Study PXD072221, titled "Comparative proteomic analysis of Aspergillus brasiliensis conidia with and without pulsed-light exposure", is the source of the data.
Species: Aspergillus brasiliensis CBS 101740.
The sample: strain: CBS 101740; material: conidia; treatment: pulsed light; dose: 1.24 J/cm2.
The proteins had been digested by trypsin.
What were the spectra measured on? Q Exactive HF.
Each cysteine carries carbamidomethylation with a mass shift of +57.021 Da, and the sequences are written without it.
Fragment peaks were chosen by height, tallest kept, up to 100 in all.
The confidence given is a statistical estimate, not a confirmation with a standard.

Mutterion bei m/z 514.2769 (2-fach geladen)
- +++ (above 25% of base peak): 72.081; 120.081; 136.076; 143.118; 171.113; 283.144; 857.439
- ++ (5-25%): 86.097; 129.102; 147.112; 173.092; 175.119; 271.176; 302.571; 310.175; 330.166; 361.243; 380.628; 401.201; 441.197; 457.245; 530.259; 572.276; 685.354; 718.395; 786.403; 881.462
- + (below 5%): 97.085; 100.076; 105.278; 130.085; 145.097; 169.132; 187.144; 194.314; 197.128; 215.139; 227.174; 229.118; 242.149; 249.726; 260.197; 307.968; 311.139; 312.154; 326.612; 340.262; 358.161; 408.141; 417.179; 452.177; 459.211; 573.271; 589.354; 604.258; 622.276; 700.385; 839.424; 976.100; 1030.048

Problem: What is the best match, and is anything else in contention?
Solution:
  AVATIDFYK	99%

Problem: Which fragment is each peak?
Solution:
147.11 y1
310.18 y2
457.25 y3
572.28 y4
685.35 y5
786.40 y6
857.44 y7
171.11 b2
242.15 b3
129.10 y1-H2O
130.09 y1-NH3
839.42 y7-H2O
143.12 a2
145.10 int. AT-CO
173.09 int. AT
187.14 int. TI-CO
197.13 int. TI-H2O
215.14 int. TI
229.12 int. ID
312.15 int. TID-H2O
330.17 int. TID
401.20 int. ATID
72.08 V immonium
86.10 L/I immonium
120.08 F immonium
136.08 Y immonium
Looks chimeric with: FYEDITIK (2+, m/z 514.77): y2 260.20, b2 311.14, y3 361.24, y5 589.35, y6 718.40, y7 881.46